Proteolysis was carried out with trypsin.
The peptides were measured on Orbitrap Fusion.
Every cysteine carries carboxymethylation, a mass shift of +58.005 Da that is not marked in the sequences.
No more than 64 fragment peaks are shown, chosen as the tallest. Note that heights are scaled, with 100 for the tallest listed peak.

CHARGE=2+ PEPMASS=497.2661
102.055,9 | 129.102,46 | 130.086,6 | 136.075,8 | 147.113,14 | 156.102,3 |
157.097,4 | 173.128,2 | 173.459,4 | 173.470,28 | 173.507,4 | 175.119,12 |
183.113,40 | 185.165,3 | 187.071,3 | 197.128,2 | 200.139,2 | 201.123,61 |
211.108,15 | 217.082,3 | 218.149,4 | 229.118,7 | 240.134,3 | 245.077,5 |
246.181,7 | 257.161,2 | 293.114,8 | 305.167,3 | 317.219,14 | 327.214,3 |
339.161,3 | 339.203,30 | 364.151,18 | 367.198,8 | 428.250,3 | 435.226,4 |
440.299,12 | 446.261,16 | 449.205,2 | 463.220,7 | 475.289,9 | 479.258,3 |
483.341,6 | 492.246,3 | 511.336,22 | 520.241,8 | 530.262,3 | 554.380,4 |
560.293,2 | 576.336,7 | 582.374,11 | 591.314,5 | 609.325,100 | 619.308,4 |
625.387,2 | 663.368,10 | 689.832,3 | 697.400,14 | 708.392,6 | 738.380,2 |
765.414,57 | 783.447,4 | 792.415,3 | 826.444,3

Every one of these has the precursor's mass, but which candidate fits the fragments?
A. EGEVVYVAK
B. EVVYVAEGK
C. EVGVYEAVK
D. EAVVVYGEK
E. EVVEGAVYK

Best fit: C
Matched ions (b and y): 4 for A, 3 for B, 9 for C, 1 for D and 3 for E.

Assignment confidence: 0.99
Explained peaks: y5 = 609.325 | a2 = 201.123 | y7 = 765.414 | y1-H2O = 129.102 | internal-YEA = 364.151 | y4 = 446.261 | b2-H2O = 211.108 | y1 = 147.113 | y3 = 317.219 | a1 = 102.055 | b4-H2O = 367.198 | internal-YE = 293.114 | immonium Y = 136.075 | b2 = 229.118 | y2 = 246.181 | internal-VYEA = 463.220 | y1-NH3 = 130.086 | y6 = 708.392 | y5-H2O = 591.314 | internal-VG = 157.097 | y4-H2O = 428.250 | y5++ = 305.167 | b5-H2O = 530.262 | internal-GVYE = 449.205